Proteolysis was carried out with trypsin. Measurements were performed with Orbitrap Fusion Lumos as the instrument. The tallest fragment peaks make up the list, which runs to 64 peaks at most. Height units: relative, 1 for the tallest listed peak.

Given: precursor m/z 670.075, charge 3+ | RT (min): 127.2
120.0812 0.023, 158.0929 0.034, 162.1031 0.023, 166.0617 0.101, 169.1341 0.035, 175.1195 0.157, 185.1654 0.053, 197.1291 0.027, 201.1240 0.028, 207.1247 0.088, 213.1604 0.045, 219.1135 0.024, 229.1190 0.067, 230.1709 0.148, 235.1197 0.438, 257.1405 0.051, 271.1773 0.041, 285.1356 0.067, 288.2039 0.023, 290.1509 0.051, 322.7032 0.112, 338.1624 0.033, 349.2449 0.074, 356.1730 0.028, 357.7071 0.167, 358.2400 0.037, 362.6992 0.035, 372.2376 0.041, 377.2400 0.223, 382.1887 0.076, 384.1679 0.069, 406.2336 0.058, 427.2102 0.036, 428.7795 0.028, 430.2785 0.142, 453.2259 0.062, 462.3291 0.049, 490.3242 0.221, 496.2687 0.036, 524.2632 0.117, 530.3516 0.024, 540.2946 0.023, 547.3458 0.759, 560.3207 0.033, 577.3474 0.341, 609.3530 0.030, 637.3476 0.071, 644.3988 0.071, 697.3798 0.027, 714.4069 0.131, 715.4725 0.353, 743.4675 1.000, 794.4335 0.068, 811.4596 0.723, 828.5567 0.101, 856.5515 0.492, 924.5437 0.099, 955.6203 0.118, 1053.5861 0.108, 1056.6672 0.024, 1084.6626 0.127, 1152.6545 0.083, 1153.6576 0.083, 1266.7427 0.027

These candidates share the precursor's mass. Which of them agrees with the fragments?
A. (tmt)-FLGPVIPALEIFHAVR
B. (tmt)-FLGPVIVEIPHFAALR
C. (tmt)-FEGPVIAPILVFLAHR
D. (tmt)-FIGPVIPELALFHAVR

(tmt)-FLGPVIVEIPHFAALR, listed as B. For the b and y ions, the match counts are 9 for A, 19 for B, 3 for C and 9 for D.

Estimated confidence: secure, 99%
Interpreted peaks: F immonium (120.0812), y(1)-NH3 (158.0929), internal PV-CO (169.1341), y(1) (175.1195), internal VI-CO (185.1654), internal PV (197.1291), internal VE-CO (201.1240), internal PH-CO (207.1247), internal VI (213.1604), internal FA (219.1135), internal VE (229.1190), whole tag (230.1709), internal PH (235.1197), internal HF-CO (257.1405), y(2)-NH3 (271.1773), internal HF (285.1356), y(2) (288.2039), internal FAA (290.1509), a(1) (349.2449), internal HFA (356.1730), y(6)²⁺ (357.7071), b(1) (377.2400), internal PHF (382.1887), y(7)²⁺ (406.2336), internal HFAA (427.2102), y(4) (430.2785), internal PHFA (453.2259), a(2) (462.3291), b(2) (490.3242), internal PHFAA (524.2632), b(3) (547.3458), y(5)-NH3 (560.3207), y(5) (577.3474), internal PHFAAL (637.3476), b(4) (644.3988), y(6)-NH3 (697.3798), y(6) (714.4069), a(5) (715.4725), b(5) (743.4675), y(7)-NH3 (794.4335), y(7) (811.4596), a(6) (828.5567), b(6) (856.5515), y(8) (924.5437), b(7) (955.6203), y(9) (1053.5861), a(8) (1056.6672), b(8) (1084.6626), y(10) (1152.6545), y(10) isotope (1153.6576)